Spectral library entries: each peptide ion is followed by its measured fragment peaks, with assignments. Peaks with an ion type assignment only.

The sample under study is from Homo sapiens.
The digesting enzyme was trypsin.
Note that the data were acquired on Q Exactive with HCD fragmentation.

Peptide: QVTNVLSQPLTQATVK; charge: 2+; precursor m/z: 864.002
129.104 | 23 (y1-18); 147.115 | 25 (y1); 200.142 | 47 (a2); 228.137 | 25 (b2); 315.172 | 23 (int. VTN)
426.205 | 26 (b4-17); 443.237 | 16 (b4); 525.274 | 60 (b5-17); 542.300 | 22 (b5); 647.377 | 16 (y6)
854.998 | 29 (precursor-18(2+)); 857.517 | 100 (y8); 985.584 | 15 (y9); 1072.613 | 78 (y10); 1185.701 | 74 (y11)
1499.869 | 24 (y14)
Chance of being right: 99%

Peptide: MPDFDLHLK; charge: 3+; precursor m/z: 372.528
84.082 | 13 (K-17 immonium); 86.097 | 50 (L/I immonium); 88.040 | 3 (D immonium); 104.054 | 100 (M immonium); 110.073 | 19 (H immonium)
120.083 | 15 (F immonium); 129.103 | 12 (y1-18); 130.087 | 9 (y1-17); 147.115 | 19 (y1); 185.095 | 16 (int. PD-28)
199.133 | 5 (y3(2+)); 213.090 | 22 (int. PD); 235.110 | 12 (int. DF-28); 251.154 | 13 (int. LH); 255.677 | 14 (y4(2+))
260.197 | 12 (y2); 263.104 | 5 (int. DF); 328.847 | 13 (y8(3+)); 360.161 | 3 (int. PDF); 366.182 | 5 (int. DLH)
386.727 | 3 (y6(2+)); 397.258 | 12 (y3); 475.188 | 11 (int. PDFD); 492.768 | 12 (y8(2+)); 510.342 | 8 (y4)
625.373 | 11 (y5); 725.331 | 4 (int. PDFDLH); 772.438 | 14 (y6); 887.461 | 22 (y7)
Chance of being right: 99%